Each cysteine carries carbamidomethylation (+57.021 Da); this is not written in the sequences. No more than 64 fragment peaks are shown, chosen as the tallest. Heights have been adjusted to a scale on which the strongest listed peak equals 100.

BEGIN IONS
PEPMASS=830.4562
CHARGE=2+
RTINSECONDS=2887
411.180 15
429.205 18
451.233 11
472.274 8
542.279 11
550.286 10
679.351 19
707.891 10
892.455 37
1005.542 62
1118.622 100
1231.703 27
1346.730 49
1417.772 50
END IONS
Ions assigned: 411.18 b4-H2O, 542.28 b5, 679.35 b12++, 1005.54 y9, 1118.62 y10, 1231.70 y11, 1417.77 y13
Rank 1: EIGELIARAM(ox)EKVGK
Confidence: 90%
Monoisotopic mass: 1658.9025 Da
Backbone bonds with an ion: 5 of 14
Observed mass: 1658.898 Da

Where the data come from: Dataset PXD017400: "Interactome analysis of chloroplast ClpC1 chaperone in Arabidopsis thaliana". In terms of species, the sample is from Arabidopsis thaliana. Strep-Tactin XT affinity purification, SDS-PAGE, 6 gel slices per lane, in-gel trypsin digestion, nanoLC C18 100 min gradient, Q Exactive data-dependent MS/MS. Experimental condition: material: rosette leaf, StrepTactin affinity eluate. Cleavage enzyme: trypsin. Recorded on Q Exactive.